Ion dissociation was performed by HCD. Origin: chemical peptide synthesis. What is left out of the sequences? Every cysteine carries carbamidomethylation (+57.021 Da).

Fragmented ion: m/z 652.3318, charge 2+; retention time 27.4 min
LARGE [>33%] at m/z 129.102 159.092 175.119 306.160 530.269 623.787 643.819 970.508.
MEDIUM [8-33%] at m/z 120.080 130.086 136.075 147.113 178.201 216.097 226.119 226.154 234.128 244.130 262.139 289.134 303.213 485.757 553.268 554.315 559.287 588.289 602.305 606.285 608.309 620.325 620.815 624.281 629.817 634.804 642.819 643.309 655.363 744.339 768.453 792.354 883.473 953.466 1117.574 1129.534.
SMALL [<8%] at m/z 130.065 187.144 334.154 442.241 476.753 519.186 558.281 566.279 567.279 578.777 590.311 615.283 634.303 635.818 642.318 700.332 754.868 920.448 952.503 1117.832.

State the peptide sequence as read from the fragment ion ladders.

The precursor is at m/z 652.3318, its charge is 2+, and its neutral mass is 1302.649 Da.

y series, reading in from the C-terminus, initial value water plus a proton (19.018):
y1 175.119: +156.101 = R
y2 303.213: +128.094 = K
y4 554.315: +251.102 = a gap, perhaps H + N
y5 655.363: +101.048 = T
y6 768.453: +113.090 = L/I
y7 883.473: +115.020 = D
y8 970.508: +87.035 = S
y9 1117.574: +147.066 = F
End of the y ladder to MH+: 186.08 = W

b series from the N-terminal end, starting value H+ (1.007):
b2 334.154: +333.147 = a gap, perhaps F + W
b? 1129.534: +795.380 = an unresolved gap
Mass difference, last b ion to MH+ minus H2O: 156.11 = R

Result: WFSDLT[251.102 Da]KR, incomplete where a mass is shown. Any L could be I.

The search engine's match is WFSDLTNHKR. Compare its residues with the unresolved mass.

The gap of 251.102 is NH, calculated 251.102.
Its calculated mass is 1302.647 Da, and the precursor gives 1302.649.

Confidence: 99%
Peak annotations: 970.508 (y8); 643.819 (precursor-NH3++); 306.160 (a2); 175.119 (y1); 159.092 (immonium W); 1117.574 (y9); 768.453 (y6); 655.363 (y5); 559.287 (y9++); 883.473 (y7); 554.315 (y4); 485.757 (y8++); 120.080 (immonium F); 303.213 (y2); 216.097 (internal-TN); 1129.534 (b9); 476.753 (y8-H2O++); 952.503 (y8-H2O); 334.154 (b2); 442.241 (y7++)